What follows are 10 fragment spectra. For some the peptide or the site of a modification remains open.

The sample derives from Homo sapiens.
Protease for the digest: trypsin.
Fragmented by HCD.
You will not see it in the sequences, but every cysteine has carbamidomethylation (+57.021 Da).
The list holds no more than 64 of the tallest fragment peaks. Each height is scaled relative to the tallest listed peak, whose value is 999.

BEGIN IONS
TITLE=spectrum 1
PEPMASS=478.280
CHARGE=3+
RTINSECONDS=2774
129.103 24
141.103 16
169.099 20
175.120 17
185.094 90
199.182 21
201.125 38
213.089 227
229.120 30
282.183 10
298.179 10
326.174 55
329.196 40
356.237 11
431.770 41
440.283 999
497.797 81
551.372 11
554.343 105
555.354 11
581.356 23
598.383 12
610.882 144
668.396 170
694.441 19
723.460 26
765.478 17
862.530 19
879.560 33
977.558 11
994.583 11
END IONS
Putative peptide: PDIIDPAILRPGR
Posterior probability: 0.30
Other candidates: PDILDPALLRPGR [0.30]; PDLLDPALLRPGR [0.15]; PDLIDPALLRPGR [0.15]
These differ only by I and L, which have the same mass.
Ion assignments for the first candidate: int(PA-CO) 141.103; int(PA) 169.099; y1 175.120; a2 185.094; int(DI-CO) 201.125; b2 213.089; int(DI) 229.120; int(PAI) 282.183; a3 298.179; b3 326.174; y3 329.196; y6++ 356.237; y8-NH3++ 431.770; y8++ 440.283; y9++ 497.797; int(PAILR) 551.372; y10++ 554.343; y5-NH3 581.356; y5 598.383; y11++ 610.882; y12++ 668.396; y6-NH3 694.441; y7-NH3 765.478; y8-NH3 862.530; y8 879.560; y9-NH3 977.558; y9 994.583

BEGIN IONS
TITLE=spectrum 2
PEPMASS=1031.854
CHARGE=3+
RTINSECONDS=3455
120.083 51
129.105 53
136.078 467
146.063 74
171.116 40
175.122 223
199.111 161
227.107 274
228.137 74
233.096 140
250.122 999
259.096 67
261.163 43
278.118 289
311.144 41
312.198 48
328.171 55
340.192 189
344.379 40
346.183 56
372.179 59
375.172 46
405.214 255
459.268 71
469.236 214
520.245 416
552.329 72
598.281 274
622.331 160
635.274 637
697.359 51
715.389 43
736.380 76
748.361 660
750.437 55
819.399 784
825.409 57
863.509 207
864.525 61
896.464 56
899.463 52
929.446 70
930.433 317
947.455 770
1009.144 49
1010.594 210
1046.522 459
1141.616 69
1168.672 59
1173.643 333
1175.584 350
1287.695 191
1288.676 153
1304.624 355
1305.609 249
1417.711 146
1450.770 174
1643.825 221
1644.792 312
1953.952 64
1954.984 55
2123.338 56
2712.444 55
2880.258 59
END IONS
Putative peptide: [+43.0058]-IAQLICERIFYPEIEEVQALDDTER
Posterior probability: 0.90
Elemental formula: C135H213N35O46S | Share of listed intensity explained: 65%
Ion assignments: imm F 120.083; a1 129.105; imm Y 136.078; y1 175.122; int(PE-CO) 199.111; int(PE) 227.107; b2 228.137; int(EE) 259.096; int(IF) 261.163; int(FY) 311.144; int(PEI) 340.192; int(EIE) 372.179; y3 405.214; int(PEIE) 469.236; y4 520.245; int(PEIEE) 598.281; y5 635.274; y6 748.361; y7 819.399; y8-H2O 929.446; y8-NH3 930.433; y8 947.455; y9 1046.522; y10 1175.584; b10 1287.695; y21-NH3++ 1304.624; y12 1417.711; b11 1450.770; y14 1643.825; y16 1953.952

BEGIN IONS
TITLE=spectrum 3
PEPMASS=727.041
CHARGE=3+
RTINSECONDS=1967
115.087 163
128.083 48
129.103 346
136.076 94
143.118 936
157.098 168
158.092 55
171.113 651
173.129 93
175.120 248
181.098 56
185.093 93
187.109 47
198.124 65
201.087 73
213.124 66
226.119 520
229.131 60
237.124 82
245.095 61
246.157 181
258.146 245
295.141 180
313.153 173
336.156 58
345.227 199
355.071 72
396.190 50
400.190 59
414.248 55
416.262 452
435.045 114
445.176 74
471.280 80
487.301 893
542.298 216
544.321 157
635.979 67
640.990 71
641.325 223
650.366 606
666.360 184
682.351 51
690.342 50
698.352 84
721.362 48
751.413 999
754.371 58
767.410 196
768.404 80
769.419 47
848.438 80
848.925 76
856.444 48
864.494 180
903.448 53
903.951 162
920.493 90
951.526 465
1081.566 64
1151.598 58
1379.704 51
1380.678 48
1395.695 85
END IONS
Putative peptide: AVSPQ[+0.9840]STKPMAESITYAAVAR
Posterior probability: 0.90
Other candidates: AVSPQSTKPMAESITYAAVAR isolated at M+1 [0.10]
The 1 Da shift has two readings: isotope or deamidation.
Elemental formula: C94H155N25O32S | Share of listed intensity explained: 62%
Ion assignments for the first candidate: imm Y 136.076; a2 143.118; int(SP-CO) 157.098; y1-NH3 158.092; b2 171.113; y1 175.120; int(SP) 185.093; int(VS) 187.109; int(AE) 201.087; y2-NH3 229.131; y2 246.157; b3 258.146; int(TYA) 336.156; y3 345.227; y4 416.262; y5 487.301; y6 650.366; precursor-NH3+++ 721.362; y7 751.413; y16++ 848.438; y8 864.494; y17-H2O++ 903.951; y9 951.526; y11 1151.598; y13 1379.704

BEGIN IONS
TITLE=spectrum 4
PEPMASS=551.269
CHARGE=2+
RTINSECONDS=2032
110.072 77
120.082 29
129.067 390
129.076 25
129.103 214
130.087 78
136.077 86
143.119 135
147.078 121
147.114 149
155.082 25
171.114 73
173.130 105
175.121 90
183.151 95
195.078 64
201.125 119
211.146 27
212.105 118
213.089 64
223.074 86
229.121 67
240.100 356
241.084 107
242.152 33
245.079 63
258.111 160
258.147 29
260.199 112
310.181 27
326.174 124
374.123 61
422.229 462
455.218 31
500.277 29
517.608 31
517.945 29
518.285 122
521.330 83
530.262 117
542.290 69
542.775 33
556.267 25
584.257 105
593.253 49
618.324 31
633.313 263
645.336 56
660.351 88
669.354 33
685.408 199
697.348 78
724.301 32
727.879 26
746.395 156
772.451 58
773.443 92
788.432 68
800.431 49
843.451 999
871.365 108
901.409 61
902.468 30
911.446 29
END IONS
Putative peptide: EQPLDEELK isolated at M+1
Posterior probability: 0.85
Elemental formula: C47H77N11O19 | Share of listed intensity explained: 57%
Ion assignments: y1-H2O 129.103; y1-NH3 130.087; y1 147.114; int(PL-CO) 183.151; int(LD-CO) 201.125; int(PL) 211.146; int(LD) 229.121; b2-H2O 240.100; b2-NH3 241.084; int(DE) 245.079; b2 258.111; y2 260.199; int(PLD) 326.174; int(DEE) 374.123; y7++ 422.229; int(PLDE) 455.218; y4-H2O 500.277; y4 518.285; int(PLDEE) 584.257; y5 633.313; int(PLDEEL) 697.348; y6 746.395; y7 843.451

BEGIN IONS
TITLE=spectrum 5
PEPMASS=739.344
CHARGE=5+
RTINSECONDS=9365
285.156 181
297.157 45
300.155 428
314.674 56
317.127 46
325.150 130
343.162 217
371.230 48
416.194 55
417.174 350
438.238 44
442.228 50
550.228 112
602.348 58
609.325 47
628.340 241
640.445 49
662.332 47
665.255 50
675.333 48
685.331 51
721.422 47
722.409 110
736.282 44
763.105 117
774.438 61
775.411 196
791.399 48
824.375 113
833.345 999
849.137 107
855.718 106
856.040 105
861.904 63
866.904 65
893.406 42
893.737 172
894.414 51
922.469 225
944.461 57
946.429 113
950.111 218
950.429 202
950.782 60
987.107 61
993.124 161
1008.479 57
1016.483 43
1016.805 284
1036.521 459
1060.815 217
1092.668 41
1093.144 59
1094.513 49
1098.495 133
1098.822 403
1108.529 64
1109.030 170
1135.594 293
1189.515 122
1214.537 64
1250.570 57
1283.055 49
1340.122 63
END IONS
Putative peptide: VEAVNMAEGIIHDTETKMEEFKDQLPADECNK isolated at M+1
Posterior probability: 0.80
Other candidates: VEAVN[+0.9840]MAEGIIHDTETKMEEFKDQLPADECNK [0.10]
The 1 Da shift has two readings: isotope or deamidation.
Ion assignments for the first candidate: int(AVN) 285.156; b3 300.155; int(NMA) 317.127; int(AVNM) 416.194; y7++ 417.174; y4 550.228; y5 665.255; y7 833.345; y21+++ 855.718; y22+++ 893.406; y22+++ isotope 893.737; y8 946.429; y24+++ 950.111; y25+++ 993.124; y26+++ 1016.805; y28+++ 1098.495; y28+++ isotope 1098.822; y10 1189.515; y20++ 1214.537; y21++ 1283.055

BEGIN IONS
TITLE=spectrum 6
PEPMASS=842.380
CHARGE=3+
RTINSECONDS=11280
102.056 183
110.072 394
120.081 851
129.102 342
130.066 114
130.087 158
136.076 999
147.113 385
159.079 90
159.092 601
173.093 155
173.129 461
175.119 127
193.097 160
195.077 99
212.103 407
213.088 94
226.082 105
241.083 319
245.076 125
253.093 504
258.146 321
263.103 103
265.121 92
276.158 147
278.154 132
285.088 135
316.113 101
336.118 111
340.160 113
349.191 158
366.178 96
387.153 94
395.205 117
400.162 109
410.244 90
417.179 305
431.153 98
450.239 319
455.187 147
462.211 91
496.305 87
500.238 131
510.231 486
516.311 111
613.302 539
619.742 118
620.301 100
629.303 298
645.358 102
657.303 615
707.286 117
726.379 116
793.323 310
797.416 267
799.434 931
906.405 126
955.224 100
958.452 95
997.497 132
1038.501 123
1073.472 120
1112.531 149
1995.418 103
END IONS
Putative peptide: GSIHDFPGFDPN[+0.9840]QDAEALYTAMK
Posterior probability: 0.60
Other candidates: GSIHDFPGFDPNQ[+0.9840]DAEALYTAMK [0.35]
The fragments leave the site open.
Ion assignments for the first candidate: imm E 102.056; imm H 110.072; imm F 120.081; y1-H2O 129.102; y1-NH3 130.087; imm Y 136.076; y1 147.113; int(TA) 173.093; int(DP) 213.088; int(HD) 253.093; b3 258.146; int(DF) 263.103; int(YT) 265.121; y2 278.154; int(DAE) 316.113; y3 349.191; int(IHD) 366.178; int(DAEA) 387.153; b4 395.205; int(HDF) 400.162; int(DFPG) 417.179; y4 450.239; b5 510.231; y5 613.302; a6 629.303; b6 657.303; y7 797.416; b9 958.452; y9 997.497; b10 1073.472; y10 1112.531

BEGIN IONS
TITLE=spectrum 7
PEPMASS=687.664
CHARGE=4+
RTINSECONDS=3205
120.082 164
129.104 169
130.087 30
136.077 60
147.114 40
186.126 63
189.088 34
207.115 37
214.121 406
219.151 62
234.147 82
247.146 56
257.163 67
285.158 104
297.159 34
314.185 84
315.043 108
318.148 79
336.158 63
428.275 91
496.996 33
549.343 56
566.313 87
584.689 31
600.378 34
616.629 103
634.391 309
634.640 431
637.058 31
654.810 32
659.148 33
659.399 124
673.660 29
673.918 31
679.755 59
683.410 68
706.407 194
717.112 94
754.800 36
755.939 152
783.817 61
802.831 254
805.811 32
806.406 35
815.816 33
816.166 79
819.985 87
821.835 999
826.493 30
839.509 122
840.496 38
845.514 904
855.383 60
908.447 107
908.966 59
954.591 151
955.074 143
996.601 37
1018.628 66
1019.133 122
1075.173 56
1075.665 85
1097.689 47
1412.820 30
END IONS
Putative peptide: GGVAGGSILKGVLKVGQEIEVRPGIVSK
Posterior probability: 0.99
Elemental formula: C122H215N35O36 | Share of listed intensity explained: 73%
Ion assignments: y1-H2O 129.104; y1-NH3 130.087; y1 147.114; a3 186.126; b3 214.121; y2 234.147; a4 257.163; b4 285.158; y8++ 428.275; y10++ 549.343; y16+++ 584.689; y6 600.378; y25++++ 634.391; y25++++ isotope 634.640; precursor-NH3++++ 683.410; y13++ 706.407; y20+++ 717.112; y21+++ 754.800; y14++ 755.939; y22+++ 783.817; y23+++ 802.831; b25+++ 805.811; y15++ 819.985; y24+++ 821.835; b10 840.496; y25+++ 845.514; y18++ 954.591; b12 996.601; y19++ 1018.628; y19++ isotope 1019.133; y20++ 1075.173; y20++ isotope 1075.665; y10 1097.689

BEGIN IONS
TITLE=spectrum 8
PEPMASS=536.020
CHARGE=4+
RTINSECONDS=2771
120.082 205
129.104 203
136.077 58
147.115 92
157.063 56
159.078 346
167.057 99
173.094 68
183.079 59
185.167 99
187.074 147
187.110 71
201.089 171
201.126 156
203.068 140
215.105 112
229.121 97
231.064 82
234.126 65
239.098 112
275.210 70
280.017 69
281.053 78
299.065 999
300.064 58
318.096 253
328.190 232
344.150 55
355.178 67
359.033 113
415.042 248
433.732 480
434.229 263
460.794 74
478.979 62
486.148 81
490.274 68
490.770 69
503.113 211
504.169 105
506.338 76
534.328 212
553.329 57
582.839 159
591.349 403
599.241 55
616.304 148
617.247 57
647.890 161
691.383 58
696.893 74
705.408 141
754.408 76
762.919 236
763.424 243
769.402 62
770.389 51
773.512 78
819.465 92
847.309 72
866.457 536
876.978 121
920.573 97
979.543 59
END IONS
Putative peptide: DASDDLDDLNFFNQKKKK
Posterior probability: 0.99
Elemental formula: C93H145N25O33 | Share of listed intensity explained: 41%
Ion assignments: imm F 120.082; y1-H2O 129.104; y1 147.115; a2 159.078; b2 187.074; y2 275.210; int(SDD) 318.096; int(DDL) 344.150; y7++ 460.794; b5-H2O 486.148; b5 504.169; y8++ 534.328; y9-NH3++ 582.839; y9++ 591.349; b6-H2O 599.241; b6 617.247; y10++ 647.890; y11-NH3++ 696.893; y11++ 705.408; y12-NH3++ 754.408; y12++ 762.919; y12++ isotope 763.424; y6 773.512; y13++ 819.465; b8 847.309; y14++ 876.978; y7 920.573

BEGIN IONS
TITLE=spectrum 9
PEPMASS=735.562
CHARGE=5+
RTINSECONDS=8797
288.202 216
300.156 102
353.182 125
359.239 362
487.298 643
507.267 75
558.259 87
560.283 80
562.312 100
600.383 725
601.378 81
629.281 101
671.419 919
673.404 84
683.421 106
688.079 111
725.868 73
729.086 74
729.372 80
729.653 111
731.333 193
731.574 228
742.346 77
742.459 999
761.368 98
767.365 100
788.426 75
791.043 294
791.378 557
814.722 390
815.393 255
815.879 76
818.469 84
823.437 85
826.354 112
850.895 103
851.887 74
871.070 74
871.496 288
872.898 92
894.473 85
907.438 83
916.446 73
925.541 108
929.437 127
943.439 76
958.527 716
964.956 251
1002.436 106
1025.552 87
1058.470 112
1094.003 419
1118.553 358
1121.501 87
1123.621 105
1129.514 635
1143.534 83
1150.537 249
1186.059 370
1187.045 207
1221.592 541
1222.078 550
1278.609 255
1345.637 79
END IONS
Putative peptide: LADDVDLEQVANETHGHVGADLAALCSEAALQAIR isolated at M+1
Posterior probability: 0.85
Elemental formula: C154H250N46O56S | Share of listed intensity explained: 59%
Ion assignments: y2 288.202; b3 300.156; y3 359.239; y4 487.298; y5 600.383; b6 629.281; y6 671.419; y7 742.459; b22+++ 767.365; b23+++ 791.043; b23+++ isotope 791.378; b24+++ 814.722; y8 871.496; y9 958.527; b21++ 1094.003; y10 1118.553; b22++ 1150.537; b23++ 1186.059; b24++ 1221.592

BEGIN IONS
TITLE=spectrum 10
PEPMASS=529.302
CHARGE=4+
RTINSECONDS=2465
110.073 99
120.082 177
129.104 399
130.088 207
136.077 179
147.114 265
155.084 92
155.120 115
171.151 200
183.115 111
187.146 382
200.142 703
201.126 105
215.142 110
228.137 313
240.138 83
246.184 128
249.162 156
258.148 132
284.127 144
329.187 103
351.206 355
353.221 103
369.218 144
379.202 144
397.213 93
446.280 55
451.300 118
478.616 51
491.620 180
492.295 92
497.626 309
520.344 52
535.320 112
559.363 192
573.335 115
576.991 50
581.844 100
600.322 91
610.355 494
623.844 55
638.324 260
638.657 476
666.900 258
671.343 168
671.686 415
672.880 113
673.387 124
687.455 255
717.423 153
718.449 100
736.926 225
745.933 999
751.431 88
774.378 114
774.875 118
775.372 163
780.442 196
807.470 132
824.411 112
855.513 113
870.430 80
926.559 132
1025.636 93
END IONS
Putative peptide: [-17.0265]-QATINIGTIGHVAHGKSTVVK
Posterior probability: 0.99
Elemental formula: C93H156N28O28 | Share of listed intensity explained: 53%
Ion assignments: imm H 110.073; y1-H2O 129.104; y1-NH3 130.088; y1 147.114; a2 155.084; int(TV-H2O) 183.115; int(IN-CO) 200.142; int(TV) 201.126; y4-NH3++ 215.142; int(IN) 228.137; y2 246.184; b3 284.127; int(TIN) 329.187; a4 369.218; b4-H2O 379.202; b4 397.213; y14+++ 478.616; y15+++ 497.626; y16+++ 535.320; y17+++ 573.335; y11++ 581.844; y12++ 610.355; y13++ 666.900; y14++ 717.423; y7 718.449; y15-H2O++ 736.926; y15++ 745.933; y8 855.513; y9 926.559